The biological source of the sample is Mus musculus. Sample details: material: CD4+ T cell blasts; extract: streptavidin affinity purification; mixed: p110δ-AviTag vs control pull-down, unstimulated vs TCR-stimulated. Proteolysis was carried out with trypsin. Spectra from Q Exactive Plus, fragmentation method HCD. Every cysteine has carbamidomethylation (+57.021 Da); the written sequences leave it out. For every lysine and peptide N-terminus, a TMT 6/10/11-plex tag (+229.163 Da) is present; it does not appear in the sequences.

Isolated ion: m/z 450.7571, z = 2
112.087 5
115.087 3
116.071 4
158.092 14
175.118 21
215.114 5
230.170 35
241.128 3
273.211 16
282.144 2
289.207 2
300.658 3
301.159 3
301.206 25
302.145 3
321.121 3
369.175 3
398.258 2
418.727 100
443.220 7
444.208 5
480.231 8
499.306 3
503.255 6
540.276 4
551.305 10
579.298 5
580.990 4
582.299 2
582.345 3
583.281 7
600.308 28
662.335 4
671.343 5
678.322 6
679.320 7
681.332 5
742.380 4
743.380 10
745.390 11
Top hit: APPSSGR, 0.95
Monoisotopic mass: 899.5028 Da | Error: -3.5 ppm | Share of listed intensity explained: 46% | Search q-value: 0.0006 | Observed mass: 899.500 Da | Residues the ladder does not order: P3-S4, S5-G6
Fragment annotation:
112.087 → imm(R-NH3)
158.092 → y1-NH3
175.118 → y1
215.114 → y2-NH3
230.170 → intact tag
273.211 → a1
282.144 → int(PPS)
300.658 → y6^2
301.159 → y3-H2O
301.206 → b1
302.145 → y3-NH3
369.175 → int(PPSS)
398.258 → b2
503.255 → y5
582.299 → y6-H2O
582.345 → b4
583.281 → y6-NH3
600.308 → y6